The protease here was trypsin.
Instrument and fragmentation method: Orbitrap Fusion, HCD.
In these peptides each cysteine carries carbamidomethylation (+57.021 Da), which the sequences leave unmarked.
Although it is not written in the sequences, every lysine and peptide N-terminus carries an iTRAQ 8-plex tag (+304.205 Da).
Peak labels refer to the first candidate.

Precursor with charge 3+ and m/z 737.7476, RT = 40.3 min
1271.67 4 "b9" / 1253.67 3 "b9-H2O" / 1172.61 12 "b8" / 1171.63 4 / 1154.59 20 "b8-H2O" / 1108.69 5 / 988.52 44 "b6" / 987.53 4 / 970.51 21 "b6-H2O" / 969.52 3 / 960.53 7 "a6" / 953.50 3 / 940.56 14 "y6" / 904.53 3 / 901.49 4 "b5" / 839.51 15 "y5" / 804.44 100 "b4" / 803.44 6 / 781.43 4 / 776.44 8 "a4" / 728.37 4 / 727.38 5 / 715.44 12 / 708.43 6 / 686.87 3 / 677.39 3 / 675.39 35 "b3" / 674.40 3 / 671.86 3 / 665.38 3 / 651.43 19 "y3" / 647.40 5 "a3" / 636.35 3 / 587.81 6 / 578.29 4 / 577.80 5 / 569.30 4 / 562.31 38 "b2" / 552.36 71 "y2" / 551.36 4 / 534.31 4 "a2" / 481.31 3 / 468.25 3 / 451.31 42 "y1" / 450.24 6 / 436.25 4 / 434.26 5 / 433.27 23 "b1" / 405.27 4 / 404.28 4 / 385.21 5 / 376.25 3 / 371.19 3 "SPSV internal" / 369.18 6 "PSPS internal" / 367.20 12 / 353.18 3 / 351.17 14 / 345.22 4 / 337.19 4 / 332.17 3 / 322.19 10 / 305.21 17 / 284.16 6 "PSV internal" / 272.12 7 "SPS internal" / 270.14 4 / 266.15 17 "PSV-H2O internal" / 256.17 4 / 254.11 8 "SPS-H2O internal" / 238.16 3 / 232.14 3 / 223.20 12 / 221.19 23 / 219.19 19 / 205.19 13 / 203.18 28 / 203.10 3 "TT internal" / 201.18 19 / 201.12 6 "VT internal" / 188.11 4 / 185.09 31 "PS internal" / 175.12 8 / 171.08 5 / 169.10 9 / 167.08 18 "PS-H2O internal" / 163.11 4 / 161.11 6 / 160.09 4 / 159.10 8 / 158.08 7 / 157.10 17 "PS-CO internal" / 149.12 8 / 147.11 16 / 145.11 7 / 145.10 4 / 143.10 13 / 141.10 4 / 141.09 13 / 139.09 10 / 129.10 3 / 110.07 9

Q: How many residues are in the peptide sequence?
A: Residue count: 15.

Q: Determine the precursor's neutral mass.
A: Using (m/z − 1.00728) × 3, the mass is 2210.221 Da.

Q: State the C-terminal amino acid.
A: Lysine, symbol K.

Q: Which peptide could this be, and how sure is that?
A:
1. QEIEPSPSVTTSVTK, very strong

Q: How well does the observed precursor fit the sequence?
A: The calculated m/z is 737.7491, so the error is -2.1 ppm.

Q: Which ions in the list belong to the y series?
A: y1, y2, y3, y5 and y6.